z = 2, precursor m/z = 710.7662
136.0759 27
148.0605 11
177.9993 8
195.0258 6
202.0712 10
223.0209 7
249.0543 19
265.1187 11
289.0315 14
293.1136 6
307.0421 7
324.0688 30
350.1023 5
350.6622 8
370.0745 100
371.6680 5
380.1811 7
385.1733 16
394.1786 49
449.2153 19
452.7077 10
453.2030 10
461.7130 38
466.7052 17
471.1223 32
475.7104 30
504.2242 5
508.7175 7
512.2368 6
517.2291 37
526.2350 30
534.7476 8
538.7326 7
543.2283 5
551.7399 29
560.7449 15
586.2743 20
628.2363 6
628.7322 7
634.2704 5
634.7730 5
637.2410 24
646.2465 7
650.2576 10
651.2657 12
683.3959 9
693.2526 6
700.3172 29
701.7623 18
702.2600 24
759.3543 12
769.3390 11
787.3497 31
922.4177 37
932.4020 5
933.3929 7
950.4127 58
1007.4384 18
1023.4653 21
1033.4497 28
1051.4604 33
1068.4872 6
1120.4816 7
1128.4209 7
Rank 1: YERHNSYTC(+119.00)E (high, 90%)
PTMs: cysteinylation on C9; Elemental formula: C57H81N17O22S2; Theoretical neutral mass: 1419.5183 Da; Error: -0.4 ppm; Backbone bonds with an ion: 8 of 9; Measured neutral mass: 1419.518 Da
Fragment annotation: immonium Y (136.0759), y1 (148.0605), a2 (265.1187), b2 (293.1136), TC(+119.00) internal (324.0688), b5++ (350.6622), y2 (370.0745), b6-H2O++ (385.1733), b6++ (394.1786), b3 (449.2153), b7-H2O++ (466.7052), y3 (471.1223), b7++ (475.7104), b8-H2O++ (517.2291), b8++ (526.2350), b4 (586.2743), b9-H2O++ (628.2363), b9-NH3++ (628.7322), b9++ (637.2410), b5 (700.3172), precursor-H2O++ (701.7623), precursor-NH3++ (702.2600), a6 (759.3543), b6-H2O (769.3390), b6 (787.3497), a7 (922.4177), b7-H2O (932.4020), b7-NH3 (933.3929), b7 (950.4127), a8 (1023.4653), b8-H2O (1033.4497), b8 (1051.4604), y8 (1128.4209)

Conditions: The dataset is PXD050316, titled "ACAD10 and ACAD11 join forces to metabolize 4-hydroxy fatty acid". Material from Homo sapiens was analysed. Conditions of this sample: material: cell lysate affinity pull-down; extract: anti-HA pull-down. The peptides come from proteins digested with Glu-C. Acquisition: HCD on Orbitrap Fusion Lumos.